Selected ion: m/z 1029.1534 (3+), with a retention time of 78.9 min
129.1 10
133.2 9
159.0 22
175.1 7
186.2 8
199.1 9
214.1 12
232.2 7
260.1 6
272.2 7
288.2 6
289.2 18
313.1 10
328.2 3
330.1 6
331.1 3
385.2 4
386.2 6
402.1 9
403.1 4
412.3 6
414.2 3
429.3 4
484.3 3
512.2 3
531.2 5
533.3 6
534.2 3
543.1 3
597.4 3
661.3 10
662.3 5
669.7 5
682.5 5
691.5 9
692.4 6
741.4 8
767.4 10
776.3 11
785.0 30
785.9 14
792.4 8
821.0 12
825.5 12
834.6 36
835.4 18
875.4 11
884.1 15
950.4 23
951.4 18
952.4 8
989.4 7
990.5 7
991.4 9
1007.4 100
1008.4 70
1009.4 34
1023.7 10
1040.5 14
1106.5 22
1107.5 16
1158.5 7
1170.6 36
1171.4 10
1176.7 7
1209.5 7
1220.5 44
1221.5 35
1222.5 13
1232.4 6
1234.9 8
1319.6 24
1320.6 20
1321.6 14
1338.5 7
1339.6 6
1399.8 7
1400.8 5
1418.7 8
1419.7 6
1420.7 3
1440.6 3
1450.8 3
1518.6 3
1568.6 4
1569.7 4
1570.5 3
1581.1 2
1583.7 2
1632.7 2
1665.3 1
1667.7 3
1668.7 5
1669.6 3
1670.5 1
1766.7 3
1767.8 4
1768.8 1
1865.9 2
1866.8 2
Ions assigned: imm(W) 159.0 | y1+ 175.1 | y2-H2O+ 214.1 | y2+ 232.2 | a2+ 260.1 | b2+ 288.2 | y3+ 289.2 | y4+ 402.1 | b3+ 403.1 | b4+ 531.2 | y5+ 533.3 | y6+ 661.3 | y6+ isotope 662.3 | b11++ 669.7 | b13++ 785.0 | y7+ 792.4 | b14-H2O++ 825.5 | b14++ 834.6 | b15++ 884.1 | y9+ 950.4 | y10-H2O+ 989.4 | y10+ 1007.4 | y10+ isotope 1008.4 | y11+ 1106.5 | y11+ isotope 1107.5 | y12+ 1220.5 | y12+ isotope 1221.5 | y13+ 1319.6 | y13+ isotope 1320.6 | b11+ 1338.5 | b11+ isotope 1339.6 | y26++ 1399.8 | y14+ 1418.7 | y14+ isotope 1419.7 | b13+ 1568.6 | b13+ isotope 1569.7 | b14+ 1667.7 | b15+ 1766.7 | b15+ isotope 1767.8 | b16+ 1865.9
Candidate: WTDQSGQDRYTTEVVVNVGGTMQMLGGR (very strong)
Cleavages seen: 18 of 27

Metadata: enzyme=trypsin. Run on Orbitrap Fusion, fragmented with HCD. Fragments were measured at unit resolution, so match them within 0.5 m/z.